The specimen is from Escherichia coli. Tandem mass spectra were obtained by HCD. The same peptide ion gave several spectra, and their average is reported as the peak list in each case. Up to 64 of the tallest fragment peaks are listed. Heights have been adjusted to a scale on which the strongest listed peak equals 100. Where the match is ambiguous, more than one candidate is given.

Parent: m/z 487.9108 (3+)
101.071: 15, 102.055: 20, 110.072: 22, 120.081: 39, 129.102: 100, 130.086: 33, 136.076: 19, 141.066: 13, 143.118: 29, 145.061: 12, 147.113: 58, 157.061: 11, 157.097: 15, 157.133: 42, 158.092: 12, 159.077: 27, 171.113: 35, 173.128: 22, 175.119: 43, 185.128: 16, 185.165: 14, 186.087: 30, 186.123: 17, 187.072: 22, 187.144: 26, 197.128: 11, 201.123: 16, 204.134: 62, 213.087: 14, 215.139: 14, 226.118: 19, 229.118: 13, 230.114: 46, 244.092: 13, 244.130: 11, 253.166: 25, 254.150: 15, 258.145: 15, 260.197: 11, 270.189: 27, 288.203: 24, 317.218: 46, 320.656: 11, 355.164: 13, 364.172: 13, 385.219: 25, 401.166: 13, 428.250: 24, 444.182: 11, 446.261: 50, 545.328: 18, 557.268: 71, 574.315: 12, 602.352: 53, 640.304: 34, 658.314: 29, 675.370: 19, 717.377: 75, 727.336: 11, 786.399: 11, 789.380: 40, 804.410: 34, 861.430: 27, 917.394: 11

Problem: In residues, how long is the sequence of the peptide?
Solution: It contains 14 residues.

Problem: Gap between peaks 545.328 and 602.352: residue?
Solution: The gap comes to 57.024. The residue that fits is glycine (G), residue mass 57.021.

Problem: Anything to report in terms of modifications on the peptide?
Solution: Yes, deamidation on N3 and deamidation on N8.

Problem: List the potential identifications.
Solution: LRN(+0.98)GDTSN(+0.98)GVELGK
Confidence: 0.99

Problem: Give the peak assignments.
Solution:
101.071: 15 ?, 102.055: 20 Imm-E, 110.072: 22 ?, 120.081: 39 ?, 129.102: 100 y1-H2O, 130.086: 33 y1-NH3, 136.076: 19 ?, 141.066: 13 ?, 143.118: 29 int(LG-CO), 145.061: 12 ?, 147.113: 58 y1, 157.061: 11 ?, 157.097: 15 int(GV), 157.133: 42 ?, 158.092: 12 ?, 159.077: 27 ?, 171.113: 35 int(LG), 173.128: 22 ?, 175.119: 43 ?, 185.128: 16 ?, 185.165: 14 ?, 186.087: 30 ?, 186.123: 17 y2-H2O, 187.072: 22 ?, 187.144: 26 ?, 197.128: 11 ?, 201.123: 16 int(VE-CO), 204.134: 62 y2, 213.087: 14 ?, 215.139: 14 ?, 226.118: 19 ?, 229.118: 13 int(VE), 230.114: 46 ?, 244.092: 13 ?, 244.130: 11 ?, 253.166: 25 b2-NH3, 254.150: 15 ?, 258.145: 15 ?, 260.197: 11 ?, 270.189: 27 b2, 288.203: 24 ?, 317.218: 46 y3, 320.656: 11 b6-H2O^2, 355.164: 13 ?, 364.172: 13 b7-H2O^2, 385.219: 25 b3, 401.166: 13 int(N(+0.98)GVE), 428.250: 24 y4-H2O, 444.182: 11 int(RN(+0.98)GD), 446.261: 50 y4, 545.328: 18 y5, 557.268: 71 b5, 574.315: 12 ?, 602.352: 53 y6, 640.304: 34 b6-H2O, 658.314: 29 b6, 675.370: 19 ?, 717.377: 75 y7, 727.336: 11 b7-H2O, 786.399: 11 y8-H2O, 789.380: 40 ?, 804.410: 34 y8, 861.430: 27 ?, 917.394: 11 b9

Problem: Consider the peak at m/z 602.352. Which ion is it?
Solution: m/z: 602.352 | Ion: y6 | Description: the last 6 residues (GVELGK), charge 1+

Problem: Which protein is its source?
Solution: ATP-dependent Clp protease ATP-binding subunit ClpX (clpX, P0A6H1), residues 99 to 112.